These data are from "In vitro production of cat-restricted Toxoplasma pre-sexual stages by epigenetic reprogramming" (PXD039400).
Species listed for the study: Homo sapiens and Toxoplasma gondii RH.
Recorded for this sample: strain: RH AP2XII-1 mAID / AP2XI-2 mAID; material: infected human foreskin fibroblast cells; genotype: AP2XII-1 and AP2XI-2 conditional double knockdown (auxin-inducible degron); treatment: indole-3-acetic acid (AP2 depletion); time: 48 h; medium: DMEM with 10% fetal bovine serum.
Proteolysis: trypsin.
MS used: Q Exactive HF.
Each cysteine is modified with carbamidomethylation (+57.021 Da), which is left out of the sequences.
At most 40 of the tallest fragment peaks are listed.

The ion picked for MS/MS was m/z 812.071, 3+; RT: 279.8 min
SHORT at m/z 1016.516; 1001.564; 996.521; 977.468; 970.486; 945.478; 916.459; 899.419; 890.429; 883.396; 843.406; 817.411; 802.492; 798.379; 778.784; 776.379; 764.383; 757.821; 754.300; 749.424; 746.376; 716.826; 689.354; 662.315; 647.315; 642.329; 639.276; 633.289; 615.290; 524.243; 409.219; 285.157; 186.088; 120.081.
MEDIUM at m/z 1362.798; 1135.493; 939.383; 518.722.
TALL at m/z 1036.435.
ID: GQVVGVFDDVLAVVPGQDDDSFR
Estimated confidence: fairly high
Other possibilities: none found
Modified residues: none | Formula: C107H164N28O37 | Calculated mass: 2433.1812 Da | Bonds covered: 10 of 22 | Source protein: Uncharacterized protein (BN1205_080810, A0A125YTG1) | Protein positions: 419-441 | Order not shown by the fragments: G1-Q2, V4-V10, L11-V13, G16-Q17, S21-R23
Peaks accounted for:
- y3, 409.219
- y4, 524.243
- y5, 639.276
- y6, 754.300
- y8, 939.383
- y9, 1036.435
- y9^2, 518.722
- y10, 1135.493
- b2, 186.088
- b3, 285.157
- b10, 1016.516
- b9-H2O, 899.419
- Imm-F, 120.081